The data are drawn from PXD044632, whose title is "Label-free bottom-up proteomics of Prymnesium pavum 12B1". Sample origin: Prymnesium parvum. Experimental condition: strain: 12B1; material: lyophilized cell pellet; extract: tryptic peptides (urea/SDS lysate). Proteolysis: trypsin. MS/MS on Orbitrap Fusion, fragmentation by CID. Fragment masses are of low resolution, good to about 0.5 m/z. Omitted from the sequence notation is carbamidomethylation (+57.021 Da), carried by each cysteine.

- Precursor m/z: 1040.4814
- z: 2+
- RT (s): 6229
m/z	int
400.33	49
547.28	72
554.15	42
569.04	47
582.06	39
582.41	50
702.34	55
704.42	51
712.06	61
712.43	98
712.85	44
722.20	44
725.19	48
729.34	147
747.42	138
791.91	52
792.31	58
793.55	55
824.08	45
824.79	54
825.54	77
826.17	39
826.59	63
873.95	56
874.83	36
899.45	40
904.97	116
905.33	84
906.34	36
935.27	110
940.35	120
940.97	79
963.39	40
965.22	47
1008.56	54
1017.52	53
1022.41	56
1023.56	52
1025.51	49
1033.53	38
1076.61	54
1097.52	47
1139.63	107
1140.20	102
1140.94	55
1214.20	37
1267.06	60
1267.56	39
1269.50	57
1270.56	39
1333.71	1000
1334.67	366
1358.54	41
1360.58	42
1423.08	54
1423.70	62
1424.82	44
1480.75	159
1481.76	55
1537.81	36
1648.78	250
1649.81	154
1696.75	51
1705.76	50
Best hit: SIACPAFPLCGLAM(ox)AEAER [0.99]
PTMs: oxidation on M14
Elemental formula: C88H142N24O28S3
Explained intensity: 51%
From protein: Assimilatory sulfite reductase (ferredoxin) (AB1Y20_008650, A0AB34IV53)
Residues: 524-542
Taxon: Prymnesium parvum
Measured neutral mass: 2078.948 Da
Stretches of unproven order: S1-I2, P5-A6, P8-C10, G11-A13, M14-E16, A17-R19
Labelled peaks:
582.41	b6-H2O
704.42	y6-H2O
722.20	y6
729.34	b7-H2O
747.42	b7
904.97	y16 2+
940.35	y17 2+
963.39	y9
1333.71	y12
1334.67	y12 13C
1358.54	b13
1480.75	y13
1481.76	y13 13C
1648.78	y15
1649.81	y15 13C
1705.76	b16